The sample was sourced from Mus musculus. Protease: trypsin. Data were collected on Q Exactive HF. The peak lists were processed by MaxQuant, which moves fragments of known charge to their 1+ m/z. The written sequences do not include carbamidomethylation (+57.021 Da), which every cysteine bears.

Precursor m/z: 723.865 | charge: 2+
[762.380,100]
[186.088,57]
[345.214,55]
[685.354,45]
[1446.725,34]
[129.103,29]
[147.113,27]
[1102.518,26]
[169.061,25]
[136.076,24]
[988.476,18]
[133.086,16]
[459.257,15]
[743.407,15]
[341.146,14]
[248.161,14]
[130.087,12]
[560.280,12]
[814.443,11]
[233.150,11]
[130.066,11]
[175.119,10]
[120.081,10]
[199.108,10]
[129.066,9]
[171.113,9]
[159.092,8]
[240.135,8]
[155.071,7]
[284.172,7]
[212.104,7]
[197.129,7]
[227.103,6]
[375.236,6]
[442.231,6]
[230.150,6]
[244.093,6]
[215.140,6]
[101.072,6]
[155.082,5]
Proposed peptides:
- [Formyl]-VRYSLDPENPTK - 85%
- anything else - 15%
Modifications: formylation on the N-terminus
Theoretical neutral mass: 1445.7151 Da
Explained intensity: 66%
Cleavages seen: 6 of 11
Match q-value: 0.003
Source protein: Large ribosomal subunit protein uL22 (Rpl17, Q9CPR4)
Position in protein: 2-13
Taxon: Mus musculus
Observed mass: 1445.715 Da
Identified fragments: 762.38: b6, 345.21: y3, 685.35: y6, 1446.73: precursor, 129.10: y1-H2O, 147.11: y1, 1102.52: b9, 136.08: imm(Y), 988.48: b8, 459.26: y4, 341.15: int(PEN), 248.16: y2, 130.09: y1-NH3, 199.11: int(PT), 171.11: int(PT-CO), 284.17: b2, 212.10: int(NP), 227.10: int(PE), 442.23: y4-NH3, 230.15: y2-H2O, 244.09: int(EN)